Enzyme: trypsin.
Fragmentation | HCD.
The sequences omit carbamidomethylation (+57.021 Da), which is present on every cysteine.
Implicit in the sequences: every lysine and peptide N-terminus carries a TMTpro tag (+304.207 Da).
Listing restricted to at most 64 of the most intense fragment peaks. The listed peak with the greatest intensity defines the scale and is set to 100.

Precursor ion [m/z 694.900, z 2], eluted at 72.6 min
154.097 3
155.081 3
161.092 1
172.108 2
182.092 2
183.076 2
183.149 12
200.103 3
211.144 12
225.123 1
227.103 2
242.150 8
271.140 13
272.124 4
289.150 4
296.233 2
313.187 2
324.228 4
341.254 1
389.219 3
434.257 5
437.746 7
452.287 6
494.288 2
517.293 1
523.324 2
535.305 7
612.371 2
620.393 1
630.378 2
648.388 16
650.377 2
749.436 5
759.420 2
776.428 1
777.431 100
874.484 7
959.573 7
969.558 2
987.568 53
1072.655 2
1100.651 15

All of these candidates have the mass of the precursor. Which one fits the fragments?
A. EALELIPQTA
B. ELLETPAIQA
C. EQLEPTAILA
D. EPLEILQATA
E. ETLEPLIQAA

Candidate E: ETLEPLIQAA. The b and y ions that match come to 1 for A, 2 for B, 1 for C, 1 for D and 10 for E.

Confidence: near certain
Matched peaks:
161.09: y2+
172.11: int(QA-CO)
183.15: int(PL-CO)
200.10: int(QA)
211.14: int(PL)
227.10: int(EP)
242.15: int(IQ)
271.14: y3-H2O+
272.12: y3-NH3+
289.15: y3+
313.19: int(IQA)
324.23: int(PLI)
434.26: b1+
452.29: int(PLIQ)
517.29: b2-H2O+
523.32: int(PLIQA)
535.31: b2+
612.37: y6+
620.39: a3+
630.38: b3-H2O+
648.39: b3+
749.44: a4+
759.42: b4-H2O+
777.43: b4+
874.48: b5+
959.57: a6+
969.56: b6-H2O+
987.57: b6+
1072.66: a7+
1100.65: b7+